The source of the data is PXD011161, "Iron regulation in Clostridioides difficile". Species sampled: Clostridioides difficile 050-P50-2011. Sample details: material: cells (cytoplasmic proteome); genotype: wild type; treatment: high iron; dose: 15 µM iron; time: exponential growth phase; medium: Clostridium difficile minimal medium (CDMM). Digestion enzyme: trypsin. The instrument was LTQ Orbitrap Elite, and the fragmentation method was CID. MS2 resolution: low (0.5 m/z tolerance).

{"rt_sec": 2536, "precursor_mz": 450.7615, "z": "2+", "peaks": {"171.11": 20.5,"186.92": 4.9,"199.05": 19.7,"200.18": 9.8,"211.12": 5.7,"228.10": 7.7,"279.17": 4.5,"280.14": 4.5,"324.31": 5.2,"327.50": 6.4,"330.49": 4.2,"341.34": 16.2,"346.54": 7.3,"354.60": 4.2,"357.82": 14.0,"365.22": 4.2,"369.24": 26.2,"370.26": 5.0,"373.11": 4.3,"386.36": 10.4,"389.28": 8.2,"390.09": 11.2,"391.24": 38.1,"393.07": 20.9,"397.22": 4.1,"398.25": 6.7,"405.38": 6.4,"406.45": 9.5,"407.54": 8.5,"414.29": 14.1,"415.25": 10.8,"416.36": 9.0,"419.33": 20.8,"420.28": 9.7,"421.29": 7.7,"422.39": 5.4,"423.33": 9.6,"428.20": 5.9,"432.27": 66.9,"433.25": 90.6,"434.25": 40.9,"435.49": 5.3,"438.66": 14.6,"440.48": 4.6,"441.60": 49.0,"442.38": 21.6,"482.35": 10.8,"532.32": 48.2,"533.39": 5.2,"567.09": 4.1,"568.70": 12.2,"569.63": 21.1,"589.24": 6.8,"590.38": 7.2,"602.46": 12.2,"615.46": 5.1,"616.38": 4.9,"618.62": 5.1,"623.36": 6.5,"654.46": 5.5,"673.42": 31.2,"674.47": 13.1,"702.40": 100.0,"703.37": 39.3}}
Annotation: 419.33 y3+ +EDR; 532.32 y4+ +L; 702.40 y6+ +GI; 199.05 b2+ +VV; 369.24 b4+ +GI; 482.35 b5+ +L; 171.11 a2+; 228.10 a3+; 441.60 prec-H2O++; 370.26 b4+ M+1; 533.39 y4+ M+1; 703.37 y6+ M+1
Suggested sequence: VVGILEDR
Assignment confidence: 0.80
Observed mass: 899.508 Da